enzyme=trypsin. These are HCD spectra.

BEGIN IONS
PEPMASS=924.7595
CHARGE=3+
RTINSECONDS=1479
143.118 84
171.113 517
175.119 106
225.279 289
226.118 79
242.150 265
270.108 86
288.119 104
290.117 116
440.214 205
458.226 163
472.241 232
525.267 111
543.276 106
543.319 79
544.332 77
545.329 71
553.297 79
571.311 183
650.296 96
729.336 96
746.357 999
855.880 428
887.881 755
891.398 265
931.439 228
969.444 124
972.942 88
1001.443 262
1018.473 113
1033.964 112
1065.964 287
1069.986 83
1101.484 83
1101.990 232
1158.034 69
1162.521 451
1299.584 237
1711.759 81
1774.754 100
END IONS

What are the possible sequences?
VAATDLAEGVAPSGSM[+15.9949]HGSSGQPGGSSWR (99%)

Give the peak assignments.
a2 = 143.118; b2 = 171.113; y1 = 175.119; int(QP) = 226.118; b3 = 242.150; int(ATD-18) = 270.108; int(ATD) = 288.119; b5-18 = 440.214; b5 = 458.226; b6-18 = 553.297; b6 = 571.311; y13(2+) = 650.296; y7-17 = 729.336; y7 = 746.357; y18-64(2+) = 855.880; y18(2+) = 887.881; y9 = 931.439; y21-64(2+) = 969.444; y20(2+) = 972.942; y21(2+) = 1001.443; y10 = 1018.473; y22-64(2+) = 1033.964; y22(2+) = 1065.964; y23(2+) = 1101.484; y24(2+) = 1158.034; y12 = 1162.521; y13 = 1299.584; y18 = 1774.754

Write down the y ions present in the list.
y1, y7, y9, y10, y12, y13, y18, y20, y21, y22, y23 and y24.

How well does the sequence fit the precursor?
The theoretical value, m/z 924.7596, yields a relative error of -0.1 ppm.

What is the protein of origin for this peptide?
Zinc transporter ZIP11 (Slc39a11, Q8BWY7), residues 164 to 192.